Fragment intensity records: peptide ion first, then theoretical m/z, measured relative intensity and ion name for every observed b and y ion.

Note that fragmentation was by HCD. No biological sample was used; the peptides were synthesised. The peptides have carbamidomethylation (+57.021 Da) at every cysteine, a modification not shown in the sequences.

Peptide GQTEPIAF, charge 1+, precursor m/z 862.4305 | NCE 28
-----
186.087 | 9% = b2
237.123 | 6% = y2
287.135 | 9% = b3
416.178 | 10% = b4
447.260 | 100% = y4
513.230 | 6% = b5
576.303 | 2% = y5
626.314 | 8% = b6
697.352 | 18% = b7
-----

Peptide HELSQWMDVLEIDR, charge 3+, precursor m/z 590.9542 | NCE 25
-----
175.119 | 12% = y1
267.109 | 5% = b2
290.146 | 8% = y2
323.182 | 13% = y5(2+)
380.193 | 4% = b3
391.185 | 25% = b6(2+)
403.230 | 27% = y3
456.705 | 9% = b7(2+)
467.225 | 7% = b4
495.750 | 5% = y8(2+)
514.219 | 16% = b8(2+)
532.273 | 79% = y4
563.753 | 11% = b9(2+)
588.790 | 3% = y9(2+)
595.283 | 64% = b5
645.357 | 99% = y5
744.425 | 30% = y6
781.363 | 69% = b6
859.452 | 100% = y7
912.403 | 9% = b7
990.492 | 24% = y8
1027.430 | 57% = b8
1126.499 | 18% = b9
1368.625 | 3% = b11
-----

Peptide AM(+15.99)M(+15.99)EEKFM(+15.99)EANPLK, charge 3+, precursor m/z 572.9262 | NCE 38
-----
147.113 | 100% = y1
219.080 | 49% = b2
260.197 | 23% = y2
357.250 | 89% = y3
366.115 | 13% = b3
471.293 | 19% = y4
523.703 | 4% = b8(2+)
542.330 | 23% = y5
547.289 | 6% = y9(2+)
588.224 | 9% = b9(2+)
611.810 | 9% = y10(2+)
624.200 | 6% = b5
671.372 | 28% = y6
676.332 | 9% = y11(2+)
749.849 | 8% = y12(2+)
818.408 | 17% = y7
965.476 | 16% = y8
1222.614 | 4% = y10
-----